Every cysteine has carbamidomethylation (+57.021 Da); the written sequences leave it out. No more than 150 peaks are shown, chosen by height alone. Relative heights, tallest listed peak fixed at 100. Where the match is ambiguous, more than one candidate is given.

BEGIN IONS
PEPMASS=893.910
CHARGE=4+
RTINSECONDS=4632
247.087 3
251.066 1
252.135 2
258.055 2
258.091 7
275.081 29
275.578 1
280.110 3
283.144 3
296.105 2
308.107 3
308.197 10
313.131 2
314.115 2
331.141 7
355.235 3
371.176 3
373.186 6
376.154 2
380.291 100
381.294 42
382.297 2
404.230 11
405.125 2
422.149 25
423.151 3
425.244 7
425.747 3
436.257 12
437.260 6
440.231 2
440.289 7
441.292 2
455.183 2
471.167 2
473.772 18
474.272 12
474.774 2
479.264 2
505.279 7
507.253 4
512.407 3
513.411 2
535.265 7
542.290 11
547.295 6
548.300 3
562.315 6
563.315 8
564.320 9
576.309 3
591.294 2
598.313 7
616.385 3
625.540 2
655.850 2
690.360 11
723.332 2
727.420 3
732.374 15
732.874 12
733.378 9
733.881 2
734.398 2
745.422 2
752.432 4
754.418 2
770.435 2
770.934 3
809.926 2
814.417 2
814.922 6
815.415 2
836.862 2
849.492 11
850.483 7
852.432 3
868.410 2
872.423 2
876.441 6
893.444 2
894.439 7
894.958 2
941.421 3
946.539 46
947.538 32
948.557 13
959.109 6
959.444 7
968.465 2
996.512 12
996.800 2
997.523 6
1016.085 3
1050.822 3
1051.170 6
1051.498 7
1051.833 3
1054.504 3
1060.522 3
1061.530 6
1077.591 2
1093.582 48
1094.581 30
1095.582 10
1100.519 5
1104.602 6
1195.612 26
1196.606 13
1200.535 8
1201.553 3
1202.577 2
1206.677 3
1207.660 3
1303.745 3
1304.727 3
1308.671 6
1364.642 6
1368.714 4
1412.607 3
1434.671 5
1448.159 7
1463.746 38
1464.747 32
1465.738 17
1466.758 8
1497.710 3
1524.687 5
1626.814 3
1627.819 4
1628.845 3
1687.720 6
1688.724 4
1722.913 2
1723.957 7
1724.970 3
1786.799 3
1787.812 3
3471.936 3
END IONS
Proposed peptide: NCFYLSNARPDNWFCYPCIPNHELVWAK at M+1
Certainty: 85%
Protein: Zinc finger MYND domain-containing protein 11 (ZMYND11, Q15326)
Position in protein: 260-287
Neutral mass: 3571.611 Da (M+1 peak)
Stretches of unproven order: N1-C2, Y4-C15, P17-C18, N21-H22, L24-V25, W26-K28
Annotated peaks: y_3 (404.230) | y_5 (616.385) | y_6 (745.422) | y_8 (996.512) | y_9 (1093.582) | y_9++ (547.295) | y_10 (1206.677) | y_12 (1463.746) | y_12++ (732.374) | y_13 (1626.814) | y_25+++ (1050.822) | b_2 (275.081) | b_3 (422.149) | y_6-H2O (727.420) | b_2-NH3 (258.055) | b_3-NH3 (405.125) | a_2 (247.087) | int. PCI (371.176) | int. CFY (471.167) | int. HELV (479.264) | int. PNHELV (690.360) | b_3 isotope (423.151) | y_12++ isotope (732.874) | y_12++ 2nd isotope (733.378) | y_12++ 3rd isotope (733.881) | y_8 isotope (997.523) | y_9 isotope (1094.581) | y_9 2nd isotope (1095.582) | y_12 isotope (1464.747) | y_12 2nd isotope (1465.738) | y_13 isotope (1627.819)

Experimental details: The sample is from Homo sapiens. Sample conditions: strain: U2OS; treatment: untreated; time: 0 h; extract: His10-SUMO-2 conjugate purification (denaturing). The enzyme used for digestion was trypsin. Fragmentation used: HCD.